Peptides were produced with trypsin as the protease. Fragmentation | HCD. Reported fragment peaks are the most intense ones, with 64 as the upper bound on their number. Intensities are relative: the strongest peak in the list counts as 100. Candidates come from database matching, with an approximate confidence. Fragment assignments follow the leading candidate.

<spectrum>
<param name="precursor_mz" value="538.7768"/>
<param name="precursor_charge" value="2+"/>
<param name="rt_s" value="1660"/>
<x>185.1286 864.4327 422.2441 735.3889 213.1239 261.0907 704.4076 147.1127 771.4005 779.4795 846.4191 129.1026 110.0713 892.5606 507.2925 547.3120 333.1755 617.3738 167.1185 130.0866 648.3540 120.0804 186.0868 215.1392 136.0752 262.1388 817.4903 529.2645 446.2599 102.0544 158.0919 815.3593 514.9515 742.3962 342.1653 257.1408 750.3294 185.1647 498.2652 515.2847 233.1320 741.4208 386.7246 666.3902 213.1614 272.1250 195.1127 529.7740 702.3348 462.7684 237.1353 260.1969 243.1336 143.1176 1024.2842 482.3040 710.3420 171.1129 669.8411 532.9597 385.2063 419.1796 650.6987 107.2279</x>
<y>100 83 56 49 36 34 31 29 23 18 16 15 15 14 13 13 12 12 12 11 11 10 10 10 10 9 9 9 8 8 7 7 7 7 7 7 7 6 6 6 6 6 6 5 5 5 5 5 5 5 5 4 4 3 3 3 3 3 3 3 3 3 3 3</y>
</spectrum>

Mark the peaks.
102.0544,E immonium
129.1026,y1-H2O
130.0866,y1-NH3
147.1127,y1
185.1286,a2
195.1127,b2-H2O
213.1239,b2
215.1392,int TL
243.1336,int LE
262.1388,y2
333.1755,y3
342.1653,b3
419.1796,int ESTT
446.2599,y4
529.7740,prec-H2O^2+
547.3120,y5
648.3540,y6
735.3889,y7
846.4191,y8-H2O
864.4327,y8

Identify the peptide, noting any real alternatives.
[Acetyl]-GLESTTLADK (firm)

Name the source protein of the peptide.
Cysteine and glycine-rich protein 1 (CSRP1, P21291), residues 152 to 161.